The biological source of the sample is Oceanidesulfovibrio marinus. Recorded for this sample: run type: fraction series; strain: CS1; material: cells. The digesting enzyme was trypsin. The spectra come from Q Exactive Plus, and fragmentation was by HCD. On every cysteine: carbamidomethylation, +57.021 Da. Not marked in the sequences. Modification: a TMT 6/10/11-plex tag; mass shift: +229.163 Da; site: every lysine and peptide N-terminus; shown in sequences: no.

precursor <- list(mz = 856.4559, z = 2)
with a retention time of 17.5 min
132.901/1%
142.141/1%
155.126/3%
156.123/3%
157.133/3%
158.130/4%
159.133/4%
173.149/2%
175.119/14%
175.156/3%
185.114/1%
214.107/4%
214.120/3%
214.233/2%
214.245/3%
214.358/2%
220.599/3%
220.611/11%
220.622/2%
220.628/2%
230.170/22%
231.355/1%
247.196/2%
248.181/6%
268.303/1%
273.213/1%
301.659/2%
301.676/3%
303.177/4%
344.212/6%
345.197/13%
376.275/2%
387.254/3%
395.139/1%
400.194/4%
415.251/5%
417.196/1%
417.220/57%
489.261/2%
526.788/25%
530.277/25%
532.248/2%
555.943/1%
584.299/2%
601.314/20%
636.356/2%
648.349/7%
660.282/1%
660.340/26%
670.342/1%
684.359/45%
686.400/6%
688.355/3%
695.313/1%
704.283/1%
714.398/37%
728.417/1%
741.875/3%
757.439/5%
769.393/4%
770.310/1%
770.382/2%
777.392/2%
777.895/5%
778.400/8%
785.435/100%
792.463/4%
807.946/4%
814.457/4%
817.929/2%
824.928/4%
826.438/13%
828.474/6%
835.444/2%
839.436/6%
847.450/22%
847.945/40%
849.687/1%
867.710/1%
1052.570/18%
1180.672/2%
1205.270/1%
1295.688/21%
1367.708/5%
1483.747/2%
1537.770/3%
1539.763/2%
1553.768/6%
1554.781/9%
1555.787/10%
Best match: DSLDKYDNQR
Reliability: very high, 99%
Elemental formula: C67[13C]8H120N18[15N]2O25; Theoretical neutral mass: 1710.8943 Da; Mass error: +1.7 ppm; Share of listed intensity explained: 46%; Observed mass: 1710.897 Da; Order not shown by the fragments: S2-L3
Ion assignments: 175.119 (y1), 230.170 (tag ion), 303.177 (y2), 345.197 (b1), 400.194 (y3-NH3), 417.220 (y3), 526.788 (y6++), 532.248 (y4), 584.299 (y7++), 636.356 (internal DKY), 648.349 (b7++), 660.340 (b4), 684.359 (y9++), 695.313 (y5), 769.393 (b9++), 847.450 (precursor-H2O++), 847.945 (precursor-NH3++), 1052.570 (y6), 1180.672 (b6), 1295.688 (b7), 1367.708 (y9)